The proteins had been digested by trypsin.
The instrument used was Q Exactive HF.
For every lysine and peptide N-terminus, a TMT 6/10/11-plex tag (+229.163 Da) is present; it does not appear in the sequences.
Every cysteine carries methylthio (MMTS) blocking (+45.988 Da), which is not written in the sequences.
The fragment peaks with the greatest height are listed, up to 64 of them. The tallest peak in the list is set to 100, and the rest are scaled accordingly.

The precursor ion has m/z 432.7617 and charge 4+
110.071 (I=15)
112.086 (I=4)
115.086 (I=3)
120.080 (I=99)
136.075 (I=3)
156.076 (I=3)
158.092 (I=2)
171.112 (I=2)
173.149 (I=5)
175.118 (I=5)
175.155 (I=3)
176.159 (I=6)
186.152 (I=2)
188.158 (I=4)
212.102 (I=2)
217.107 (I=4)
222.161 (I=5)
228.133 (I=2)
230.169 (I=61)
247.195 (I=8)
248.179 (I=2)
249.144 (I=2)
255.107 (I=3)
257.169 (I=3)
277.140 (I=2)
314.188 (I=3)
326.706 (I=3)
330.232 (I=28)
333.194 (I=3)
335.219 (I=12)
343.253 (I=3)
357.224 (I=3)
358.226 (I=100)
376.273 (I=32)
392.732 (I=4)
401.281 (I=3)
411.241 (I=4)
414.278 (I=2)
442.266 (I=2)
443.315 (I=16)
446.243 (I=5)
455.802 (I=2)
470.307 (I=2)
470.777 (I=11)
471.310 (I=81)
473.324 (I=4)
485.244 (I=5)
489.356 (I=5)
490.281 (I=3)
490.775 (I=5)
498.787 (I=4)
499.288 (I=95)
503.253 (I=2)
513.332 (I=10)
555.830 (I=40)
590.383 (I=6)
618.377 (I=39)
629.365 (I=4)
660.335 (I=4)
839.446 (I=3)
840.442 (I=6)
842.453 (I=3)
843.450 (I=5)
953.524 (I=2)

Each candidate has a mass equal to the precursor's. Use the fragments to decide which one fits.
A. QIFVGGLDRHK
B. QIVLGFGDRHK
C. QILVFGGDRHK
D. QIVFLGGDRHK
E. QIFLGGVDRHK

Answer: E

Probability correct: 99%
Ions assigned: immonium H 110.07, immonium R-17 112.09, immonium F 120.08, internal LG 171.11, internal LGG 228.13, cleaved tag 230.17, y(2)^2 257.17, y(6)^3 314.19, y(3)-17^2 326.71, a(1) 330.23, y(7)^3 333.19, y(3)^2 335.22, b(1) 358.23, y(1) 376.27, y(4)^2 392.73, y(5)^2 442.27, a(2) 443.32, y(6)^2 470.78, b(2) 471.31, y(7)-18^2 490.28, y(7)-17^2 490.78, y(7)^2 499.29, y(2) 513.33, y(8)^2 555.83, a(3) 590.38, b(3) 618.38, y(9)^2 629.37